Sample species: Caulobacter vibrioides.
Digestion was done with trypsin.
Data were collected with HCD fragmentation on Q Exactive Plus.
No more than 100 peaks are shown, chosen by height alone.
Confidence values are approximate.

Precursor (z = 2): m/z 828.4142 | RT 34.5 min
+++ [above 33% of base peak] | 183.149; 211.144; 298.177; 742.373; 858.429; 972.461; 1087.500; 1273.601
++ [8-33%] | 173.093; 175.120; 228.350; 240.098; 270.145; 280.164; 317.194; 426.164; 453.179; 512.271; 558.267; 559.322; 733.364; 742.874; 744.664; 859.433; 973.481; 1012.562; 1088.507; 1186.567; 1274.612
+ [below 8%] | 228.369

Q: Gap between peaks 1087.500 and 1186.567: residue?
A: For a gap of 99.067, the match is valine (V), with residue mass 99.068.

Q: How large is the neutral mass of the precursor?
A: It is 1654.814 Da, since (m/z − 1.00728) × 2 gives that value.

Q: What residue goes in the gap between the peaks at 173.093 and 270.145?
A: Gap: 97.052 | Match: proline (P) | Residue mass: 97.053

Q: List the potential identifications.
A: TAPISVDNPSDLEAAR, high, 99%

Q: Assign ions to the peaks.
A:
ion	m/z
y1 +R	175.12
y3 +AA	317.19
y5 +LE	559.32
y8 +PSD	858.43
y9 +N	972.46
y10 +D	1087.50
y11 +V	1186.57
y12 +S	1273.60
y14++ +PI	742.37
b2 +TA	173.09
b3 +P	270.15
y14-H2O++	733.36
PI-CO internal	183.15
PI internal	211.14
PIS-H2O internal	280.16
PIS internal	298.18
PISVD internal	512.27
y14++ isotope	742.87
y8 isotope	859.43
y10 isotope	1088.51
y12 isotope	1274.61